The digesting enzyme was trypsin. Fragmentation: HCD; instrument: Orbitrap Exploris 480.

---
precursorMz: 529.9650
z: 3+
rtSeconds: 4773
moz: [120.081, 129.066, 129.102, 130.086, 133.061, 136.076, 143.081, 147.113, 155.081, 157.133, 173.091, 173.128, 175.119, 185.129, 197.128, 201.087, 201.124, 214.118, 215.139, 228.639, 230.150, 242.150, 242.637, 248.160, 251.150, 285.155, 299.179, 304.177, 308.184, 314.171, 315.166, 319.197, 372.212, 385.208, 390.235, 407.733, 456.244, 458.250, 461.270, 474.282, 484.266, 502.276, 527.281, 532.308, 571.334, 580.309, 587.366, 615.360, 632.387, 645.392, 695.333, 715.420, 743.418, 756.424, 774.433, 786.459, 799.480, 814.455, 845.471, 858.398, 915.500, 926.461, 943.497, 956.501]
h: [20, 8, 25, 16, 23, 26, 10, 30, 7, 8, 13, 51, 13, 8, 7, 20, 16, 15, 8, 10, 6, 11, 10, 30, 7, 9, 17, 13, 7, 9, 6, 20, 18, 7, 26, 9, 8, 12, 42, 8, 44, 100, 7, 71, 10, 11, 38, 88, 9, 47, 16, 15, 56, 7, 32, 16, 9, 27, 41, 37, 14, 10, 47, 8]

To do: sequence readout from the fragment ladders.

For the precursor at m/z 529.9650 in charge state 3+, the neutral mass is 1586.873 Da.

In the y series, reading runs from the C-terminus and begins at water plus a proton (19.018):
y1 147.113: +128.095 = K
y2 248.160: +101.047 = T
y3 319.197: +71.037 = A
y4 390.235: +71.038 = A
y5 461.270: +71.035 = A
y6 532.308: +71.038 = A
y7 645.392: +113.084 = L/I
y8 774.433: +129.041 = E
y9 845.471: +71.038 = A
Between the last y ion and the whole peptide (MH+): 742.41 = a gap, not read here

In the b series, reading runs from the N-terminus and begins at a proton (1.007):
b2 304.177: +303.170 = a gap that may be F + R (this step gives no order)
b4 502.276: +198.099 = a gap that may be P + T (this step gives no order)
b5 615.360: +113.084 = L/I
b6 743.418: +128.058 = Q
b7 814.455: +71.037 = A
b8 943.497: +129.042 = E

Together the steps give [303.170][198.099]LQAELAAAATK, with each open stretch written as its mass. Leu and Ile weigh the same, so both are written L.

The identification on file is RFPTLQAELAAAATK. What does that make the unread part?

RF weighs 303.170, for the gap of 303.170.
PT weighs 198.100, for the gap of 198.099.
Calculated mass 1586.878 Da; observed 1586.873 Da.

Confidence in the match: 99%
Interpreted peaks: 502.276 b4, 615.360 b5, 532.308 y6, 743.418 b6, 645.392 y7, 943.497 b8, 484.266 b4-H2O, 461.270 y5, 845.471 y9, 587.366 a5, 774.433 y8, 248.160 y2, 147.113 y1, 814.455 b7, 390.235 y4, 129.102 y1-H2O, 201.087 int(AE), 120.081 imm. F, 319.197 y3, 372.212 b6²⁺, 299.179 b5-H2O²⁺, 130.086 y1-NH3, 786.459 a7, 214.118 int(AAA), 715.420 a6, 915.500 a8, 304.177 b2, 173.091 int(AT), 242.150 int(LQ), 143.081 int(AA), 242.637 b4-H2O²⁺, 314.171 int(AEL), 407.733 b7²⁺, 285.155 int(AAAA), 474.282 a4, 215.139 int(TL), 185.129 int(LA), 157.133 int(LA-CO), 956.501 y10-NH3, 197.128 int(TL-H2O), 155.081 int(AT-H2O), 385.208 int(AELA), 756.424 y8-H2O, 308.184 b5²⁺, 230.150 y2-H2O, 315.166 int(AAAT)